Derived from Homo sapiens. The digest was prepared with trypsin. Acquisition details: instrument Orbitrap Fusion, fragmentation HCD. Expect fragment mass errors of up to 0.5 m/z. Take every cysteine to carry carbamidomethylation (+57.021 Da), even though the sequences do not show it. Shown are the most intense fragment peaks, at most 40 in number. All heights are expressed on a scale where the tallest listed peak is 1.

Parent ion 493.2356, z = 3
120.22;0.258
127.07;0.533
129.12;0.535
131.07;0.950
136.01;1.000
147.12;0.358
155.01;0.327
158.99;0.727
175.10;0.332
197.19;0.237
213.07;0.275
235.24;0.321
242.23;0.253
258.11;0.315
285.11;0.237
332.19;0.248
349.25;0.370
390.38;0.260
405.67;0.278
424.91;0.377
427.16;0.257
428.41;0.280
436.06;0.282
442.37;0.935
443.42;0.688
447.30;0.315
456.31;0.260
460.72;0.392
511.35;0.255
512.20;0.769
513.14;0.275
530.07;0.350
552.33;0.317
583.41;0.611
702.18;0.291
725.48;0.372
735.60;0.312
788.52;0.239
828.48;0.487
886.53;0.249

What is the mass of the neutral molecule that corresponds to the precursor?
It is 1476.685 Da, since (m/z − 1.00728) × 3 gives that value.

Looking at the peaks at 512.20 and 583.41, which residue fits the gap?
For a gap of 71.21, the match is alanine (A), with residue mass 71.04.

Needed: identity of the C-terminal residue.
R, arginine.

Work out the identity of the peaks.
y1+ 175.10, y3+ 349.25, y4+ 512.20, y5+ 583.41, y8+ 828.48, b2+ 158.99, b3+ 258.11, y3-NH3+ 332.19, y8-H2O++ 405.67, a2+ 131.07, imm. Y 136.01, y4+ isotope 513.14

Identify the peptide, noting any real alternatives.
SAVYTQGSTAYSSR
Conf.: 99%
Other possibilities: none in contention

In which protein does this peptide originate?
Myomesin-1 (MYOM1, P52179), residues 36 to 49.

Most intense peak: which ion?
The peak at m/z 136.01 belongs to imm. Y, i.e. the immonium ion of tyrosine.

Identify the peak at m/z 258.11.
Peak m/z 258.11 -> b3+: the first 3 residues (SAV), charge 1+.